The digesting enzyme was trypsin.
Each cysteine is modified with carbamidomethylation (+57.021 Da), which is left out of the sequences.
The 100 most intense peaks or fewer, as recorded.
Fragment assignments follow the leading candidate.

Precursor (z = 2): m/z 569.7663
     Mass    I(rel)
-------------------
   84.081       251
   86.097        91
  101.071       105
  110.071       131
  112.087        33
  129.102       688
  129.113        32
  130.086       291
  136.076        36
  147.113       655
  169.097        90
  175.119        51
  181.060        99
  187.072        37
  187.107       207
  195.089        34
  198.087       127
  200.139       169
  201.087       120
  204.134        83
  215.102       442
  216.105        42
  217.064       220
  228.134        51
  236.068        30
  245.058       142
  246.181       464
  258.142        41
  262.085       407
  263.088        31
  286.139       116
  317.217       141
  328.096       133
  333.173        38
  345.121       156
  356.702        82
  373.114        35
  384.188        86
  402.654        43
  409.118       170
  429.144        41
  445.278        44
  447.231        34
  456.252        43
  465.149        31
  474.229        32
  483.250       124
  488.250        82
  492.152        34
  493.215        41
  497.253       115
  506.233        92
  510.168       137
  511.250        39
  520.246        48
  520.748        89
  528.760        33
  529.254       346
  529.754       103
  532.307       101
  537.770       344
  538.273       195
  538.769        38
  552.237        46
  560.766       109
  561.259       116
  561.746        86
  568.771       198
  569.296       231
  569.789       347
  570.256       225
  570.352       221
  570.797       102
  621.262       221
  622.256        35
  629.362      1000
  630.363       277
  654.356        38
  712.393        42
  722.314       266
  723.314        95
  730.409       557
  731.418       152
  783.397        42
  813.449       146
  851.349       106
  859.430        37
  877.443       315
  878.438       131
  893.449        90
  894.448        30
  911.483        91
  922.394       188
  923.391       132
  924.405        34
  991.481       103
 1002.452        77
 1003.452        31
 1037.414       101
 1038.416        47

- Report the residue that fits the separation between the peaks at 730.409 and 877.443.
  The step is 147.034; methionine (M) with oxidation has residue mass 147.035 and matches it.

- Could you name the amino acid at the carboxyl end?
  Residue: lysine (K).

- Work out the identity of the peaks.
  [(147.113, "y1"), (246.181, "y2"), (317.217, "y3"), (445.278, "y4"), (532.307, "y5"), (629.362, "y6"), (730.409, "y7"), (877.443, "y8"), (991.481, "y9"), (262.085, "b2"), (409.118, "b3"), (510.168, "b4"), (129.102, "y1-H2O"), (130.086, "y1-NH3"), (258.142, "y5-NH3^2"), (712.393, "y7-H2O"), (356.702, "y7-H2O^2"), (813.449, "y8-CH4SO"), (859.430, "y8-H2O"), (198.087, "b2-CH4SO"), (245.058, "b2-NH3"), (345.121, "b3-CH4SO"), (492.152, "b4-H2O"), (560.766, "p-H2O^2"), (561.259, "p-NH3^2"), (286.139, "int(TPS)"), (384.188, "int(PSQA)"), (84.081, "imm K-NH3"), (101.071, "imm Q"), (263.088, "b2 isotope"), (630.363, "y6 isotope"), (731.418, "y7 isotope"), (878.438, "y8 isotope")]

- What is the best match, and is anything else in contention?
  M[Oxidation]NM[Oxidation]TPSQAVK
Conf.: 99%

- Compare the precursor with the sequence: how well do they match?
  The calculated value is m/z 569.7652, and the resulting error is +1.9 ppm.

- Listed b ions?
  b2, b3 and b4.

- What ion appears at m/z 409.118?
  Ion b3 is the peak at m/z 409.118: the first 3 residues (MNM), charge 1+.